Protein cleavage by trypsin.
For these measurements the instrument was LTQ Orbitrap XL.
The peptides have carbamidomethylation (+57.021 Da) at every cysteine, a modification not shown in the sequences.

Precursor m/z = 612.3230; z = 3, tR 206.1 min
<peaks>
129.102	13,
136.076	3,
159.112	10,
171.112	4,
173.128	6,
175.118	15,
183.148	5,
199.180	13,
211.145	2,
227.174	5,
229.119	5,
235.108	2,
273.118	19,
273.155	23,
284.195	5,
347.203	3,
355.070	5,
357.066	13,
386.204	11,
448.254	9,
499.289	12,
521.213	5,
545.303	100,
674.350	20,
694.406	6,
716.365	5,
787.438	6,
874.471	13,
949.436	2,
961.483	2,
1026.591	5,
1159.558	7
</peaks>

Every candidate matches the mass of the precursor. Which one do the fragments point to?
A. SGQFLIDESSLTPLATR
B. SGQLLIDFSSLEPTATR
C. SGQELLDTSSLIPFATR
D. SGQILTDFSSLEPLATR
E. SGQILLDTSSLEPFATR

Best fit: B

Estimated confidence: secure, 99%
Ions assigned:
y1+	175.118
int(LL-CO)	199.180
int(LL)	227.174
int(ID)	229.119
int(FS)	235.108
b3+	273.118
y5++	273.155
y3+	347.203
b4+	386.204
y4+	448.254
b5+	499.289
y5+	545.303
y6+	674.350
y13-H2O++	716.365
y7+	787.438
b8+	874.471
b9+	961.483